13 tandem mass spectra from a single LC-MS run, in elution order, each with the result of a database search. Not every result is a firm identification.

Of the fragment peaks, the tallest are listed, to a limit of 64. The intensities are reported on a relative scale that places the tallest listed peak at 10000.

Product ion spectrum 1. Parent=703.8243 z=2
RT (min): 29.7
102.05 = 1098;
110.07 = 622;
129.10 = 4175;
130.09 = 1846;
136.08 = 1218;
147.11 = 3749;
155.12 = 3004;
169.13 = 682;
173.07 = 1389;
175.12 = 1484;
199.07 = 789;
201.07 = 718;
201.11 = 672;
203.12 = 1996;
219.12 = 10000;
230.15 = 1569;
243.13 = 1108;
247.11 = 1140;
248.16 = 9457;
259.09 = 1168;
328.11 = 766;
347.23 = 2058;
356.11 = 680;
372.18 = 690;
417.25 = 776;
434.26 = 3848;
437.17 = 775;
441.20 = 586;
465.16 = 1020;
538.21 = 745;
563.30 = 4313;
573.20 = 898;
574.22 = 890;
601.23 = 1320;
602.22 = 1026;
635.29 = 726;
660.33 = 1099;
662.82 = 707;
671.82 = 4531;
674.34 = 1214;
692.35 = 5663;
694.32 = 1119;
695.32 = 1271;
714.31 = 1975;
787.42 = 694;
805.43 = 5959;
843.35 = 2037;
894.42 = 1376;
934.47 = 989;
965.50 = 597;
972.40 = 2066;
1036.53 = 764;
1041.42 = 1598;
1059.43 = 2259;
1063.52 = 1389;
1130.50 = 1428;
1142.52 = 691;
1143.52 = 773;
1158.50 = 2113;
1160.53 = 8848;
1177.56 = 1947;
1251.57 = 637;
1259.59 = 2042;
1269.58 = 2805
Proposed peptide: M(ox)VN(-nh3)EELEESVTK
Chance of being right: 0.75
Could also be: none close
Annotated peaks:
102.05: imm E
129.10: y1-18
130.09: y1-17
147.11: y1
219.12: a2
230.15: y2-18
243.13: internal EL
247.11: b2
248.16: y2
259.09: internal EE
347.23: y3
356.11: internal N(-nh3)EE
372.18: internal EEL
434.26: y4
538.21: b5-64
563.30: y5
574.22: a5
602.22: b5
671.82: prec-64^2
674.34: y6-18
692.35: y6
787.42: y7-18
805.43: y7
934.47: y8
1063.52: y9
1142.52: y10-18
1143.52: y10-17
1160.53: y10

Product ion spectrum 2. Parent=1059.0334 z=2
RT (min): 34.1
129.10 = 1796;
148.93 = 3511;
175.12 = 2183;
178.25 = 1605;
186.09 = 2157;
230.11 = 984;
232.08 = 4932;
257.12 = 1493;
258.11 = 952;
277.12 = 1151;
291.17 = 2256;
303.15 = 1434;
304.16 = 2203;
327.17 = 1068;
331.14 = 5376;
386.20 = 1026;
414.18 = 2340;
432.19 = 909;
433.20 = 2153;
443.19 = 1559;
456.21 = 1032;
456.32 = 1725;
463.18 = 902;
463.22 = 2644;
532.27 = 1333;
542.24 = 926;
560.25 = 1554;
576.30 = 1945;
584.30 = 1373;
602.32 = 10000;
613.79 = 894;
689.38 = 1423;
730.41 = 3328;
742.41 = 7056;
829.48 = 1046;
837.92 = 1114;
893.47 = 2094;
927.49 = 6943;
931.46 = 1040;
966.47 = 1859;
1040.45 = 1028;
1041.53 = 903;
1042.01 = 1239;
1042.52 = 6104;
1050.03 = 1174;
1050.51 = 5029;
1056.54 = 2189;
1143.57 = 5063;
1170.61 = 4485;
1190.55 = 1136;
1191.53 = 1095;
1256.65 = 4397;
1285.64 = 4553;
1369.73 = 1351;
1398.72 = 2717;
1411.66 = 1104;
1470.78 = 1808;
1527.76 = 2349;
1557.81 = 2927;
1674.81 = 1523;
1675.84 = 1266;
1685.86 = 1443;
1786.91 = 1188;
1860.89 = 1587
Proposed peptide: (carb)-MGVTQSTILSYYKPTQEK
Chance of being right: 0.80
Could also be: none close
Annotated peaks:
129.10: y1-18
230.11: internal TQ
232.08: b2
258.11: internal QE
303.15: a3
327.17: internal PTQ
331.14: b3
386.20: y3-18
414.18: b4-18
432.19: b4
456.21: internal PTQE
542.24: b5-18
560.25: b5
584.30: y5-18
602.32: y5
730.41: y6
893.47: y7
1050.03: prec-18^2
1050.51: prec-17^2
1056.54: y8
1143.57: y9
1256.65: y10
1369.73: y11
1470.78: y12
1557.81: y13
1685.86: y14
1786.91: y15

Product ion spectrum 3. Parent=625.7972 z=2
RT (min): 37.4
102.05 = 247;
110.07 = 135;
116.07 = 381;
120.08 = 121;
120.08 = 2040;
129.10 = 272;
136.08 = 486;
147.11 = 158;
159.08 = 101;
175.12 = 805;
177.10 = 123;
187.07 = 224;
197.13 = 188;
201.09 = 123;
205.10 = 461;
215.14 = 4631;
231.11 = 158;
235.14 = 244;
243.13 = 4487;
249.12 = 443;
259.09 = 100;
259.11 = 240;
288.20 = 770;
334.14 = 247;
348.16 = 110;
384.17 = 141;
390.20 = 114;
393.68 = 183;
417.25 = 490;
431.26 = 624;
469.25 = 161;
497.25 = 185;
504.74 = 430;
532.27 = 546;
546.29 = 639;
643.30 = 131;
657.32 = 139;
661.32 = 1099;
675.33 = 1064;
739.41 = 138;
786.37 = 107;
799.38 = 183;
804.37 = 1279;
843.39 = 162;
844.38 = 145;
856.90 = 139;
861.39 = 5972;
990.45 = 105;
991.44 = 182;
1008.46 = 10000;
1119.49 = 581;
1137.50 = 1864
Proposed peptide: IEFGEEDE(me)LR
Chance of being right: 0.30
Could also be: IEFGEE(me)DELR (0.30); IEFGE(me)EDELR (0.25); IEFGEED(me)ELR (0.10)
Annotated peaks (best match):
102.05: imm E
120.08: imm F
159.08: internal GE-28
175.12: y1
177.10: internal FG-28
187.07: internal GE
205.10: internal FG
215.14: a2
243.13: b2
259.09: internal EE
288.20: y2
334.14: internal EFG
390.20: b3
393.68: y6-18^2
431.26: y3
504.74: y8^2
546.29: y4
657.32: y5-18
675.33: y5
786.37: y6-18
804.37: y6
843.39: y7-18
861.39: y7
990.45: y8-18
991.44: y8-17
1008.46: y8
1119.49: y9-18
1137.50: y9

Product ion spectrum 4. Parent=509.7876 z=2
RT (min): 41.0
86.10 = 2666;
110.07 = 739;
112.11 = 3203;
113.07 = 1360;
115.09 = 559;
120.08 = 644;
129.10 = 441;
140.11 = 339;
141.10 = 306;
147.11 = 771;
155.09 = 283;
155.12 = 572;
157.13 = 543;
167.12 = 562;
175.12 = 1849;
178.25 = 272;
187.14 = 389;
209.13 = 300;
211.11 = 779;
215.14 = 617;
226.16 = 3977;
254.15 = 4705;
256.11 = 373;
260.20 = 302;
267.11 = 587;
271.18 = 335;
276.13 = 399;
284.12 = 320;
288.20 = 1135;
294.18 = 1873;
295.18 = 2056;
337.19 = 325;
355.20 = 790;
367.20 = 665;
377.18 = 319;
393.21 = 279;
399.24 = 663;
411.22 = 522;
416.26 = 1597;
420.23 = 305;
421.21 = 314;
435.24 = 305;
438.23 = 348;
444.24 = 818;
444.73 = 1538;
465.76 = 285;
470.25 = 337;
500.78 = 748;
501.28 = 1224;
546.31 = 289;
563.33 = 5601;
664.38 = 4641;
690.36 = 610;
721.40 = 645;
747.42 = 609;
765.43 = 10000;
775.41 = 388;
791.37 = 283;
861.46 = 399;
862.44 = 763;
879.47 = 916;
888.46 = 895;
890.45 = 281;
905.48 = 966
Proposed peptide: (+26)-LNTTFQLR
Chance of being right: 0.85
Could also be: none close
Annotated peaks:
86.10: imm L/I
112.11: a1
120.08: imm F
140.11: b1
175.12: y1
226.16: a2
254.15: b2
271.18: y2-17
276.13: internal FQ
288.20: y2
337.19: b3-18
355.20: b3
377.18: internal TFQ
399.24: y3-17
416.26: y3
438.23: b4-18
500.78: prec-18^2
501.28: prec-17^2
546.31: y4-17
563.33: y4
664.38: y5
747.42: y6-18
765.43: y6
861.46: y7-18
862.44: y7-17
879.47: y7

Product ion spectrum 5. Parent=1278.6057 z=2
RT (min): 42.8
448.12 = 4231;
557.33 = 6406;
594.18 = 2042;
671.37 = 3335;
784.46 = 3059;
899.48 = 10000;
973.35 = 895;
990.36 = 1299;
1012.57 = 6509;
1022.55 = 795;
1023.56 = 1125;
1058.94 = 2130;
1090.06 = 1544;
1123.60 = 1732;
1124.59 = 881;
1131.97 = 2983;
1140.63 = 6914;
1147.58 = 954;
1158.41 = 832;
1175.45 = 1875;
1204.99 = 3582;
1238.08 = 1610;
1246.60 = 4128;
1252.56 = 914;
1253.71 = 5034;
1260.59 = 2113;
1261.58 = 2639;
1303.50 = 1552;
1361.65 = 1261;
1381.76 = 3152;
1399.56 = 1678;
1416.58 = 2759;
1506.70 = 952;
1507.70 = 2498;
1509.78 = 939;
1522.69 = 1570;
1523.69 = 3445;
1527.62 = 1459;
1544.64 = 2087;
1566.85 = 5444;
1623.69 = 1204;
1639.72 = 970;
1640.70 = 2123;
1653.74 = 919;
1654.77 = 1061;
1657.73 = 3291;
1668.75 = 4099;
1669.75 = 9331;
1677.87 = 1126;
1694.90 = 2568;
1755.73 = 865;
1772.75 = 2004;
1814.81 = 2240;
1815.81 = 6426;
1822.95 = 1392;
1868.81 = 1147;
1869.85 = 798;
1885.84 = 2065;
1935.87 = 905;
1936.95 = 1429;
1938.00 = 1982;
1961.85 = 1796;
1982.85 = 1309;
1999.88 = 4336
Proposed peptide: M(ox)DNNQN(deam)QQGQQLQIDLNPEIAK
Chance of being right: 0.65
Could also be: M(ox)DN(deam)NQNQQGQQLQIDLNPEIAK (0.10); M(ox)DNN(deam)QNQQGQQLQIDLNPEIAK (0.10); M(ox)DNNQNQ(deam)QGQQLQIDLNPEIAK (0.05)
Annotated peaks (best match):
557.33: y5
671.37: y6
784.46: y7
899.48: y8
990.36: b8
1012.57: y9
1123.60: y10-17
1140.63: y10
1147.58: y20^2
1158.41: b10-17
1175.45: b10
1246.60: prec-64^2
1253.71: y11
1303.50: b11
1399.56: b12-17
1416.58: b12
1527.62: b13-17
1544.64: b13
1566.85: y14
1639.72: b14-18
1640.70: b14-17
1657.73: b14
1677.87: y15-17
1694.90: y15
1755.73: b15-17
1772.75: b15
1822.95: y16
1868.81: b16-17
1885.84: b16
1935.87: b17-64
1938.00: y17
1982.85: b17-17
1999.88: b17

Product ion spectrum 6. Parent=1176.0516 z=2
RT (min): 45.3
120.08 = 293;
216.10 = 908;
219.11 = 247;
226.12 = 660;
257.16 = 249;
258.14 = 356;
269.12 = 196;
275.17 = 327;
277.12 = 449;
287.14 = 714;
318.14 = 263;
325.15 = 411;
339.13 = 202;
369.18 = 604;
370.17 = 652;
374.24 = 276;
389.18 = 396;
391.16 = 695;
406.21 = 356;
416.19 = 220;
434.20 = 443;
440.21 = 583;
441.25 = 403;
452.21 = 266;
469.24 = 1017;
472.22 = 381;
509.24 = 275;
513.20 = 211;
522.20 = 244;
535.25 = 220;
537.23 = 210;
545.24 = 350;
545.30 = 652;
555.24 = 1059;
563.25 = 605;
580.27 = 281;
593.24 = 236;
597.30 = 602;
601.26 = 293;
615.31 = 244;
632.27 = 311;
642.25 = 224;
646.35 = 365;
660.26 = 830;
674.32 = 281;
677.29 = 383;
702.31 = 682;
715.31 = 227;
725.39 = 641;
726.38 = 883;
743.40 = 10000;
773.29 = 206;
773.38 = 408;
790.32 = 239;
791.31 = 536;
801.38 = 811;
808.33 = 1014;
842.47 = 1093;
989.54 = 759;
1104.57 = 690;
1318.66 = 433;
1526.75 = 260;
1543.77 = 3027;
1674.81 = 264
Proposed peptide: SGAAFENMPQE(me)ADFVPTGNVQK
Chance of being right: 0.85
Could also be: none close
Annotated peaks:
120.08: imm F
216.10: b3
219.11: internal AF
226.12: internal PQ
257.16: y2-18
258.14: y2-17
269.12: b4-18
275.17: y2
277.12: internal FE
287.14: b4
369.18: internal PQE(me)
370.17: internal PTGN
374.24: y3
391.16: internal FEN
406.21: a5
416.19: b5-18
434.20: b5
440.21: internal PQE(me)A
469.24: internal PTGNV
522.20: internal FENM
535.25: a6
545.24: b6-18
545.30: y5
555.24: internal PQE(me)AD
563.25: b6
597.30: internal PTGNVQ
646.35: y6
660.26: b7-17
677.29: b7
702.31: internal PQE(me)ADF
725.39: y7-18
726.38: y7-17
743.40: y7
790.32: b8-18
791.31: b8-17
808.33: b8
842.47: y8
989.54: y9
1104.57: y10
1318.66: y12
1526.75: y14-17
1543.77: y14
1674.81: y15

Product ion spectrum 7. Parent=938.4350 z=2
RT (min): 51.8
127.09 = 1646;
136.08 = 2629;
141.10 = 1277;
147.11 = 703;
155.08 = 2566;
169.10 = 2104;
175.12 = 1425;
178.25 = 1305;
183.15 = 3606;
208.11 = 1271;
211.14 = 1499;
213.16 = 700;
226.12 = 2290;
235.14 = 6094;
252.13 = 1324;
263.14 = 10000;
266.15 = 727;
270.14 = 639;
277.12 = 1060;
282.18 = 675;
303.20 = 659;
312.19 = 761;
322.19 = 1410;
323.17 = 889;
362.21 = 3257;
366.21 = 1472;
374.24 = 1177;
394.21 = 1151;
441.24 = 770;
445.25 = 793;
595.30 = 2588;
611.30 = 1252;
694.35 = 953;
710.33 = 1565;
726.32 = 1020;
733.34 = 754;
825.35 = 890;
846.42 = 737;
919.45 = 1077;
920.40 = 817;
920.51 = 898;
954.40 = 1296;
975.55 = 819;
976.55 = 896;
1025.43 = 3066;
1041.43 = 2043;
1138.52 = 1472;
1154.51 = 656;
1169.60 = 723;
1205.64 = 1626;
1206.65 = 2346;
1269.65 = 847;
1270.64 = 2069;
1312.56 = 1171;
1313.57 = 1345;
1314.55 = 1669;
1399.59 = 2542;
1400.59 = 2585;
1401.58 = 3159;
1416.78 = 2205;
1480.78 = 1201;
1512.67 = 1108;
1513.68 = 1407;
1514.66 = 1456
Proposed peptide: unidentified

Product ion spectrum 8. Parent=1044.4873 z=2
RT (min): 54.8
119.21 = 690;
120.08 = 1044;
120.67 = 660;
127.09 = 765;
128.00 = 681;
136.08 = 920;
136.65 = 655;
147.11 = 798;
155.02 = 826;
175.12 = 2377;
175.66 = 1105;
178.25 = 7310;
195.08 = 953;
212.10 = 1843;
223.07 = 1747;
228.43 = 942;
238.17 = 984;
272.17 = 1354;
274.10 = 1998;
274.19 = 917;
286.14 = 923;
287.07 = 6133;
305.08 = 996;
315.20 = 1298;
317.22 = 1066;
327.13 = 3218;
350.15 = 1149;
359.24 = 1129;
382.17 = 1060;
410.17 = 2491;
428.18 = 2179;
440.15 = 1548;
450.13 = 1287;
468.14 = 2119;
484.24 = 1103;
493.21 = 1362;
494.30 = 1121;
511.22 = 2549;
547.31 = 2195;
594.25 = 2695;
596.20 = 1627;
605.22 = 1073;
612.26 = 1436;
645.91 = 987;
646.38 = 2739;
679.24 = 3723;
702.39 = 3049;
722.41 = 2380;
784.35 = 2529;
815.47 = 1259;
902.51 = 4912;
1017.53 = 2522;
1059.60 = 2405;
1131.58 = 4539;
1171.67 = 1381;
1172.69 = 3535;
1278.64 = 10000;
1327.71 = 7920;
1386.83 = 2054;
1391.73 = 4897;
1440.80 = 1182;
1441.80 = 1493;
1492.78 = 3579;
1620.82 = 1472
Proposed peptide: (ac)-M(ox)DYQTLFNDSINQTLAR
Chance of being right: 0.70
Could also be: none close
Annotated peaks:
120.08: imm F
136.08: imm Y
175.12: y1
287.07: b2-18
305.08: b2
359.24: y3
440.15: a3
450.13: b3-18
468.14: b3
596.20: b4
679.24: b5-18
702.39: y6
815.47: y7
902.51: y8
1017.53: y9
1131.58: y10
1278.64: y11
1391.73: y12
1492.78: y13
1620.82: y14

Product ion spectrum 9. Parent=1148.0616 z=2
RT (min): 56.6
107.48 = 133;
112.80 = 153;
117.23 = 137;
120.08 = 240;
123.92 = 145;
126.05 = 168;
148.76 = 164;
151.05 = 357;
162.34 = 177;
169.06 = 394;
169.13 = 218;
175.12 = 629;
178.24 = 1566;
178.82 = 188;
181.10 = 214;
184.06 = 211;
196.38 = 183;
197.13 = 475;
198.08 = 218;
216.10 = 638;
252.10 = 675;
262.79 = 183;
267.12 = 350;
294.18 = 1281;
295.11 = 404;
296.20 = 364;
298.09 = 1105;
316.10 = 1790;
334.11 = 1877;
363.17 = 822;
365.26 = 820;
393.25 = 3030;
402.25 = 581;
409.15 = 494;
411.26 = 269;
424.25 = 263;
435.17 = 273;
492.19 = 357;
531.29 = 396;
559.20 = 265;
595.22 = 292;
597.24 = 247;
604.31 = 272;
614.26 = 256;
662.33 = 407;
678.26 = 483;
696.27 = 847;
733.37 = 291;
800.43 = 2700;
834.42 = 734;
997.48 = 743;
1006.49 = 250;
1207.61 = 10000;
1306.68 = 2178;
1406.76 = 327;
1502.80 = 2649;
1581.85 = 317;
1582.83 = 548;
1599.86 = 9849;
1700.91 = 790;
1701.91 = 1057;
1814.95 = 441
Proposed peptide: (ac)-GSM(ox)FNTPPVVPIYTAMENLR
Chance of being right: 0.90
Could also be: none close
Source protein: Phosphoserine aminotransferase (serC, A0A2D3L5L3)
Protein positions: 227-246
Species: Prevotella intermedia
Annotated peaks:
120.08: imm F
169.06: b2-18
169.13: internal PV-28
175.12: y1
197.13: internal PV
216.10: internal NT
267.12: internal M(ox)F-28
294.18: internal PPV
295.11: internal M(ox)F
296.20: internal PVV
316.10: b3-18
334.11: b3
363.17: internal FNT
393.25: internal PPVV
402.25: y3
409.15: internal M(ox)FN
531.29: y4
595.22: b5
604.31: y10^2
662.33: y5
678.26: b6-18
696.27: b6
733.37: y6
800.43: y14^2
834.42: y7
997.48: y8
1207.61: y10
1306.68: y11
1502.80: y13
1581.85: y14-18
1582.83: y14-17
1599.86: y14
1700.91: y15
1701.91: y15 isotope
1814.95: y16

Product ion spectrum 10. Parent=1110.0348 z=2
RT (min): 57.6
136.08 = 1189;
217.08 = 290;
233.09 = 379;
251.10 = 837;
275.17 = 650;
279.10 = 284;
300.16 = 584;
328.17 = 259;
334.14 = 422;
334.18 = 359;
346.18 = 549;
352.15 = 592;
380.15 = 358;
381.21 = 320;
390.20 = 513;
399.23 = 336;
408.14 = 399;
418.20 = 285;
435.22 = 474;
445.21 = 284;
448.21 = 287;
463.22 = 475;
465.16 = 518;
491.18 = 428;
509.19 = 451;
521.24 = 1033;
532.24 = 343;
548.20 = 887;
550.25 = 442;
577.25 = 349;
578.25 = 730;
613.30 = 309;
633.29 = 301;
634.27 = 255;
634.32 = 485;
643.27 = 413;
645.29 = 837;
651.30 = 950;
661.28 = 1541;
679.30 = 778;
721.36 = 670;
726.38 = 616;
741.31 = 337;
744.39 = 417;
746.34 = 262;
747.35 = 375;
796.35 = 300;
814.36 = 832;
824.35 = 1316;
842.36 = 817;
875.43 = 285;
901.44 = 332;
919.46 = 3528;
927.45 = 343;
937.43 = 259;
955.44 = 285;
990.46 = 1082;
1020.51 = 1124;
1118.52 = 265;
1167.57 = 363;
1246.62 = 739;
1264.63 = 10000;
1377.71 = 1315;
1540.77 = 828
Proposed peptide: TN(deam)YEGLYIPFTPTSIMDGAK
Chance of being right: 0.98
Could also be: none close
Annotated peaks:
136.08: imm Y
217.08: b2
251.10: internal N(deam)Y-28
275.17: y3
279.10: internal N(deam)Y
300.16: internal EGL
328.17: internal PFT-18
334.18: internal GLY
346.18: internal PFT
352.15: a3
380.15: b3
390.20: y4
399.23: internal PTSI
408.14: internal N(deam)YE
463.22: internal YEGL
465.16: internal N(deam)YEG
491.18: b4-18
509.19: b4
521.24: y5
548.20: b5-18
634.32: y6
645.29: internal PTSIMD
651.30: a6
661.28: b6-18
679.30: b6
721.36: y7
814.36: a7
824.35: b7-18
842.36: b7
901.44: y9-18
919.46: y9
927.45: a8
937.43: b8-18
955.44: b8
1020.51: y10
1167.57: y11
1246.62: y12-18
1264.63: y12
1377.71: y13
1540.77: y14

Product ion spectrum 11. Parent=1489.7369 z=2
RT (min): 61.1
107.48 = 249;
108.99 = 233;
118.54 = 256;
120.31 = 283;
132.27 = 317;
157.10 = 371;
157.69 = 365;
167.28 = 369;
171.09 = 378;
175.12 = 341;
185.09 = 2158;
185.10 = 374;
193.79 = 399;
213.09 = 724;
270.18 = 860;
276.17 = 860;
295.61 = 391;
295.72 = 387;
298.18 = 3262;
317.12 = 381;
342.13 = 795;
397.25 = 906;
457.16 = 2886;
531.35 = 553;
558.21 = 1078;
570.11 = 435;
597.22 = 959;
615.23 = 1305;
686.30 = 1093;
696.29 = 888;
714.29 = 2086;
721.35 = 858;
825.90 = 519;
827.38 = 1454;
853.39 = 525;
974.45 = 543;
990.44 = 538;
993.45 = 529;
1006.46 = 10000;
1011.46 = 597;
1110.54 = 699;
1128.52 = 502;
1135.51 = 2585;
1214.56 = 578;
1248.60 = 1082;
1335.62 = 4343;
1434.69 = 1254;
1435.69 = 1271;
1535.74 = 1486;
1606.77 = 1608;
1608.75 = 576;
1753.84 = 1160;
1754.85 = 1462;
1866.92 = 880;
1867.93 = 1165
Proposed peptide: no peptide assigned

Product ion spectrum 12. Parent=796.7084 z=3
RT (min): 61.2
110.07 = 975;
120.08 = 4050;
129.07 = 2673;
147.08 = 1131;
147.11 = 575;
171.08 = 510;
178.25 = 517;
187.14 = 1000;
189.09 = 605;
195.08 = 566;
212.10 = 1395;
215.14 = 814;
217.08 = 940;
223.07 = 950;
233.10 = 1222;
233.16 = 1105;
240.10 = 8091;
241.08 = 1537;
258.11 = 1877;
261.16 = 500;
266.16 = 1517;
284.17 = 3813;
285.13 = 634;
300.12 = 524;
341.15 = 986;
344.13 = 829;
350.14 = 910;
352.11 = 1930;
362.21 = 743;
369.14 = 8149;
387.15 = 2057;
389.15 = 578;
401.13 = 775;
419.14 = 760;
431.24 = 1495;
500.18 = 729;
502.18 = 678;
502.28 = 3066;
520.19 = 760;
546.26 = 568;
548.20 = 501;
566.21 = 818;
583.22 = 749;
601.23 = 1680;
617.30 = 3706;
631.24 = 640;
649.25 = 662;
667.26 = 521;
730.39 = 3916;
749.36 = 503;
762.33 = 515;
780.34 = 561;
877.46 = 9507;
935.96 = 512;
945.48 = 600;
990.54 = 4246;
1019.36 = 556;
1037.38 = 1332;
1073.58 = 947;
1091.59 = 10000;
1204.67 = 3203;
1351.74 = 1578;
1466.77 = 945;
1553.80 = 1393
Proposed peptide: EQEMTSQ(deam)SDFITLFIDAFHK
Chance of being right: 0.95
Could also be: none close
Annotated peaks:
110.07: imm H
120.08: imm F
147.11: y1
171.08: internal TS-18
187.14: internal IT-28
189.09: internal TS
215.14: internal IT
217.08: internal SQ(deam)
233.10: internal MT
233.16: internal FI-28
240.10: b2-18
241.08: b2-17
258.11: b2
261.16: internal FI
266.16: y2-18
284.17: y2
285.13: internal FH
350.14: internal SDF
362.21: internal FIT
369.14: b3-18
387.15: b3
389.15: internal QEM
419.14: internal SQ(deam)SD
431.24: y3
500.18: b4-18
502.28: y4
601.23: b5-18
617.30: y5
730.39: y6
877.46: y7
935.96: y16^2
990.54: y8
1019.36: b9-18
1037.38: b9
1073.58: y9-18
1091.59: y9
1204.67: y10
1351.74: y11
1466.77: y12
1553.80: y13

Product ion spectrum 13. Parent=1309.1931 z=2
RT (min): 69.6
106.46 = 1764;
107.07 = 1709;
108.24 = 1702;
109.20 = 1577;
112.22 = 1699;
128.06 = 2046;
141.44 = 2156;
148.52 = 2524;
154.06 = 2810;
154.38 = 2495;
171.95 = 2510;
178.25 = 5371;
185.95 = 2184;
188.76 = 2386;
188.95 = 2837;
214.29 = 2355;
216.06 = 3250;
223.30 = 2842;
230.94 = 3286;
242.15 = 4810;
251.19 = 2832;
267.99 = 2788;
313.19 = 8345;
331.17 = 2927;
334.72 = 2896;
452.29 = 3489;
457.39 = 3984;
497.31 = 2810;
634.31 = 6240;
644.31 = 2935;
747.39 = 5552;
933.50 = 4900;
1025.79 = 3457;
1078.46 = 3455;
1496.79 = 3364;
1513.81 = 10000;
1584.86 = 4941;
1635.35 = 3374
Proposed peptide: AGIAIAEMYLAPLALADSVLTE(me)NEK
Chance of being right: 0.20
Could also be: AGIAIAEMYLAPLALADSVLTENE(me)K (0.20)
Annotated peaks (best match):
242.15: b3
313.19: b4
497.31: b6
634.31: y5
747.39: y6
933.50: y8
1496.79: y14-17
1513.81: y14
1584.86: y15

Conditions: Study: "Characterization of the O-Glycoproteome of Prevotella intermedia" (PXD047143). Sample organism: Prevotella intermedia ATCC 25611 = DSM 20706. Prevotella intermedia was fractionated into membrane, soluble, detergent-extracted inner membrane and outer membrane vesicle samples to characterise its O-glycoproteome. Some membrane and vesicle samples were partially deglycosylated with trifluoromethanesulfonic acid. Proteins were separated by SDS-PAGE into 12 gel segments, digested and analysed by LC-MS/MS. Recorded for this sample: strain: ATCC 25611. Enzymatic digestion was performed using trypsin. For these measurements the instrument was Orbitrap Fusion Lumos.